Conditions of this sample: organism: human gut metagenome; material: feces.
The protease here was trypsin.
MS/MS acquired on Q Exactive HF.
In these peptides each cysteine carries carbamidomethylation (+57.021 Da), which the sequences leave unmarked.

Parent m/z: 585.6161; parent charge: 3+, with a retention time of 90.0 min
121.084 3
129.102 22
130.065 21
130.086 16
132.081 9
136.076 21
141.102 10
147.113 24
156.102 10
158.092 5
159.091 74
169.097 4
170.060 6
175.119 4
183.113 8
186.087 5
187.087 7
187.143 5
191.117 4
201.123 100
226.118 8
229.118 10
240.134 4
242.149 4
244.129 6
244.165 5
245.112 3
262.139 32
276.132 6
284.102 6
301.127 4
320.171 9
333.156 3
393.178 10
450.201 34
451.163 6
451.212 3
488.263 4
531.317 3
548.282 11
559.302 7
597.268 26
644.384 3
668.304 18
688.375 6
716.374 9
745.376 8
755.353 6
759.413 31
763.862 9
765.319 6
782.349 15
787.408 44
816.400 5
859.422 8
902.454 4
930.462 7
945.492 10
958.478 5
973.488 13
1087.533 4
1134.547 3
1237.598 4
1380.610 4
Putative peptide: DIYRPAAWNAFGMDK 99%
Formula: C80H115N21O22S | Theoretical neutral mass: 1753.8246 Da | Precursor error: +1.1 ppm | Matched intensity: 79% | Cleavages seen: 11 of 14 | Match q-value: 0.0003
Peak annotations:
- 147.113: y_1
- 262.139: y_2
- 393.178: y_3
- 450.201: y_4
- 597.268: y_5
- 668.304: y_6
- 782.349: y_7
- 763.862: y_13++
- 229.118: b_2
- 548.282: b_4
- 716.374: b_6
- 787.408: b_7
- 973.488: b_8
- 1087.533: b_9
- 129.102: y_1-H2O
- 130.086: y_1-NH3
- 244.129: y_2-H2O
- 245.112: y_2-NH3
- 765.319: y_7-NH3
- 755.353: y_13-NH3++
- 201.123: a_2
- 688.375: a_6
- 759.413: a_7
- 945.492: a_8
- 141.102: int(PA-CO)
- 158.092: int(NA-CO)
- 169.097: int(PA)
- 186.087: int(NA)
- 240.134: int(PAA)
- 276.132: int(AFG)
- 301.127: int(WN)
- 320.171: int(YR)
- 333.156: int(NAF)
- 451.163: int(FGMD)
- 488.263: int(YRPA)
- 136.076: imm(Y)
- 159.091: imm(W)